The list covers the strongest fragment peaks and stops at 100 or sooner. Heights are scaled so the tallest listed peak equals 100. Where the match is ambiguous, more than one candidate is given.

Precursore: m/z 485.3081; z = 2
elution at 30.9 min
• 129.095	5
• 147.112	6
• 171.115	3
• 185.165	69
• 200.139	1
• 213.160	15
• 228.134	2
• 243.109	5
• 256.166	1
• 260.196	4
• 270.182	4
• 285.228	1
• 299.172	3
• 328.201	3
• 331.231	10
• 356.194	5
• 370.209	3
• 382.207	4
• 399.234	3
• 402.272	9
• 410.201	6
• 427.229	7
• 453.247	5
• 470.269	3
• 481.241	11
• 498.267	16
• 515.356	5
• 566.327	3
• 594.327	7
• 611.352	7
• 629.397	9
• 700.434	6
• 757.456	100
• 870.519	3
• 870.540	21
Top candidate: VLGANLAAIK
Probability: 0.99
Elemental formula: C44H80N12O12 | Theoretical neutral mass: 968.6019 Da | Explained intensity: 77% | Backbone bonds with an ion: 9 of 9 | Stretches of unproven order: none
Marked peaks:
* 147.11 = y1
* 171.12 = internal LG
* 185.17 = a2
* 200.14 = internal NL-CO
* 213.16 = b2
* 228.13 = internal NL
* 243.11 = internal GAN
* 256.17 = internal LAA
* 260.20 = y2
* 270.18 = b3
* 299.17 = internal ANL
* 331.23 = y3
* 356.19 = internal LGAN
* 370.21 = internal ANLA
* 402.27 = y4
* 515.36 = y5
* 629.40 = y6
* 700.43 = y7
* 757.46 = y8
* 870.54 = y9

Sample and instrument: For digestion, trypsin was used.